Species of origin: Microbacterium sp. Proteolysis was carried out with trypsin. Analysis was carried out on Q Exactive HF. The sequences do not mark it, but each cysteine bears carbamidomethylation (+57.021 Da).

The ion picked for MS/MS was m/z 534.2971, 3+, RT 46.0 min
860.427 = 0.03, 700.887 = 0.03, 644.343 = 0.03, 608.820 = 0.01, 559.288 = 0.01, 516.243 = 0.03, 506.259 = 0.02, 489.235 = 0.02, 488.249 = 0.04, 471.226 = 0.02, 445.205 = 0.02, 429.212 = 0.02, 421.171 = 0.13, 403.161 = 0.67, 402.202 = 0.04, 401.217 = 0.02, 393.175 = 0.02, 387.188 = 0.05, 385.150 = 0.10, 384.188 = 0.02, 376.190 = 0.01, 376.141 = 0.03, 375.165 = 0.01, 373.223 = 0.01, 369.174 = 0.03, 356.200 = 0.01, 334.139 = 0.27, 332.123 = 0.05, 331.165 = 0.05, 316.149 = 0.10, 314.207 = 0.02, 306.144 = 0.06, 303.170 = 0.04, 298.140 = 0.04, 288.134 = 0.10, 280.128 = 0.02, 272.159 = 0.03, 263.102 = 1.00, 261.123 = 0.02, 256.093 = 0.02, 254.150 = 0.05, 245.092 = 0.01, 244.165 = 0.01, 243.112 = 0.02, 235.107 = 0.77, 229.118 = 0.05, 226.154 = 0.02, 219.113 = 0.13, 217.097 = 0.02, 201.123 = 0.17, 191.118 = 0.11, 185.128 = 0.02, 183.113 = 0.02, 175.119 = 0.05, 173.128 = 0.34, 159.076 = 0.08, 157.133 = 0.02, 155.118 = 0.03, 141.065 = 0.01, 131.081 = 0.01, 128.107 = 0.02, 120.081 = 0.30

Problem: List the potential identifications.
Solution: SILAVTRPGFGTPER - 0.99

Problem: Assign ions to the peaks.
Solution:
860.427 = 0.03 y8, 700.887 = 0.03 y13++, 644.343 = 0.03 y12++, 608.820 = 0.01 y11++, 559.288 = 0.01 y5, 516.243 = 0.03 ?, 506.259 = 0.02 ?, 489.235 = 0.02 ?, 488.249 = 0.04 ?, 471.226 = 0.02 ?, 445.205 = 0.02 ?, 429.212 = 0.02 ?, 421.171 = 0.13 ?, 403.161 = 0.67 ?, 402.202 = 0.04 ?, 401.217 = 0.02 y3, 393.175 = 0.02 ?, 387.188 = 0.05 ?, 385.150 = 0.10 ?, 384.188 = 0.02 y3-NH3, 376.190 = 0.01 ?, 376.141 = 0.03 ?, 375.165 = 0.01 ?, 373.223 = 0.01 ?, 369.174 = 0.03 ?, 356.200 = 0.01 ?, 334.139 = 0.27 ?, 332.123 = 0.05 ?, 331.165 = 0.05 ?, 316.149 = 0.10 ?, 314.207 = 0.02 b3, 306.144 = 0.06 ?, 303.170 = 0.04 ?, 298.140 = 0.04 ?, 288.134 = 0.10 ?, 280.128 = 0.02 ?, 272.159 = 0.03 ?, 263.102 = 1.00 ?, 261.123 = 0.02 ?, 256.093 = 0.02 ?, 254.150 = 0.05 ?, 245.092 = 0.01 ?, 244.165 = 0.01 ?, 243.112 = 0.02 ?, 235.107 = 0.77 ?, 229.118 = 0.05 ?, 226.154 = 0.02 ?, 219.113 = 0.13 ?, 217.097 = 0.02 ?, 201.123 = 0.17 b2, 191.118 = 0.11 ?, 185.128 = 0.02 ?, 183.113 = 0.02 b2-H2O, 175.119 = 0.05 y1, 173.128 = 0.34 a2, 159.076 = 0.08 ?, 157.133 = 0.02 ?, 155.118 = 0.03 ?, 141.065 = 0.01 ?, 131.081 = 0.01 ?, 128.107 = 0.02 ?, 120.081 = 0.30 imm. F

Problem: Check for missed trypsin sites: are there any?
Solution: No, none.

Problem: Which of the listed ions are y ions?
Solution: y1, y3, y5, y8, y11, y12 and y13.